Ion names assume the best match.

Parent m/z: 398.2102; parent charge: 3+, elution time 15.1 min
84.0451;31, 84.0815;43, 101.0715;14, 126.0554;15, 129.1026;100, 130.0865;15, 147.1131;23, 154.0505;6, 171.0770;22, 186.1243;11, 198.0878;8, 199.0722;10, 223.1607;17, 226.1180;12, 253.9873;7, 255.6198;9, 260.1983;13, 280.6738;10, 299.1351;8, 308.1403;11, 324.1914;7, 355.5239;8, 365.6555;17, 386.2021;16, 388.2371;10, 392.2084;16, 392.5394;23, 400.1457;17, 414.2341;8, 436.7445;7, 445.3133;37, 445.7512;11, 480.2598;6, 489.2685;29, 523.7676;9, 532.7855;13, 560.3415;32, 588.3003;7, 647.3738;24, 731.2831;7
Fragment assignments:
y1	147.1131
y2	260.1983
y4	445.3133
y4^2	223.1607
y5	560.3415
y5^2	280.6738
y6	647.3738
y6^2	324.1914
y7^2	388.2371
y8^2	445.7512
y9^2	489.2685
y10^2	532.7855
y10^3	355.5239
b10^2	523.7676
y1-H2O	129.1026
y1-NH3	130.0865
y8-H2O^2	436.7445
y9-H2O^2	480.2598
b2-H2O	198.0878
b2-NH3	199.0722
b4-H2O	400.1457
b6-H2O^2	308.1403
b7-NH3	731.2831
b7-H2O^2	365.6555
a1	101.0715
parent-H2O^3	392.2084
parent-NH3^3	392.5394
int GK	186.1243
int N(deam)GKL	414.2341
immonium Q-NH3	84.0451
immonium K-NH3	84.0815
Proposed sequence: QSSDKSN(deam)GKLK, 99%
Bonds covered: 9 of 10 | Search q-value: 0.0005

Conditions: Species: Staphylococcus aureus. Sample conditions: material: cytoplasmic proteins; method: label-free nanoLC-MS/MS. The peptides result from digestion with trypsin.